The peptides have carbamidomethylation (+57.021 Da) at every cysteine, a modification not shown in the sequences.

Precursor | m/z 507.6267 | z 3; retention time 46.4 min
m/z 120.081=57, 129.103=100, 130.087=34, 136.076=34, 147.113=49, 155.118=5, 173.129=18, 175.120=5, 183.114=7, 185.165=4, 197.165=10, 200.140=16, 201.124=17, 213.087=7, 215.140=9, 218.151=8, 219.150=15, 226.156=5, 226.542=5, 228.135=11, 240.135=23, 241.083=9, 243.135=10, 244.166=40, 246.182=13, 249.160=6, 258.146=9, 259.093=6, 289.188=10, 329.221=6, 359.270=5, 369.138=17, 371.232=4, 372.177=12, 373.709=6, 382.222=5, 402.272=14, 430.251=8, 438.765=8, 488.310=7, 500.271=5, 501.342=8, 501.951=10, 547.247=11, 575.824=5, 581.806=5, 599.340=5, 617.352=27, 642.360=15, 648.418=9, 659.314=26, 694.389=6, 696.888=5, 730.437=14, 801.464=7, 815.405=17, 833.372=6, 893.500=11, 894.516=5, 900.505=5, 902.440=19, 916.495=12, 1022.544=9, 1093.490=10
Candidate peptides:
#1 KIEKEYIEELVK 90%
Modifications: none | Elemental formula: C70H117N15O22 | Matched intensity: 40% | Bonds covered: 10 of 11 | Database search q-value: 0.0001 | Species: Fervidobacterium pennivorans | Order taken from the database: I2-E3
Ions assigned: 129.103 (y1-H2O), 130.087 (y1-NH3), 136.076 (Imm-Y), 147.113 (y1), 246.182 (y2), 359.270 (y3), 371.232 (b3), 372.177 (IEE internal), 488.310 (y4), 500.271 (IEKE internal), 501.951 (parent-NH3^3+), 575.824 (y9^2+), 581.806 (b9^2+), 599.340 (y5-H2O), 617.352 (y5), 696.888 (y11^2+), 730.437 (y6), 893.500 (y7), 1022.544 (y8)
Likely interfering peptide: LSGVGGWDPK (2+, m/z 508.27): 201.124 (b2), 244.166 (y2), 258.146 (b3), 659.314 (y6), 815.405 (y8), 902.440 (y9)

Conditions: organism=Fervidobacterium pennivorans DSM 9078. Digestion enzyme: trypsin. Acquired on Orbitrap Exploris 480.